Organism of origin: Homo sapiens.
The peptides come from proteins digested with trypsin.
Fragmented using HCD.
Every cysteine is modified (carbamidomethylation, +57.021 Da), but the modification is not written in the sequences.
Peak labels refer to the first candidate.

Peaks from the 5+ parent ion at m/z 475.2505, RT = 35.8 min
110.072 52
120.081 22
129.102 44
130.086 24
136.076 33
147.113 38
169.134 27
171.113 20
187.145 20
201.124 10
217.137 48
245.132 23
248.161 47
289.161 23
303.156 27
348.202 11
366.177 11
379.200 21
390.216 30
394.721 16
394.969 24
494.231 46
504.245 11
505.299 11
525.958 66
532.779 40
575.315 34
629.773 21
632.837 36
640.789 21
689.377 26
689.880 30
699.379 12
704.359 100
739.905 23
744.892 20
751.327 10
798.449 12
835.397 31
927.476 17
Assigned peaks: 525.96 = y15+++; 110.07 = immonium H; 248.16 = y2+; 129.10 = y1-H2O+; 532.78 = y10++; 147.11 = y1+; 632.84 = y12++; 689.88 = y13++ iso1; 303.16 = b6-H2O++; 689.38 = y13++; 130.09 = y1-NH3+; 739.91 = y14++; 699.38 = y7+; 798.45 = y8+; 366.18 = int(HEV); 348.20 = b3+; 505.30 = y5+
Possible sequences:
* PIHSSTSSPTISIHEVGHTGVTK (high)
Chemical formula: C102H166N30O35; Precursor mass error: +1.2 ppm; Bond coverage: 11 of 22; Species: Homo sapiens; Neutral mass: 2371.216 Da; Order not shown by the fragments: P1-H3, S4-S8, S12-I13, H14-E15, G17-H18, T19-V21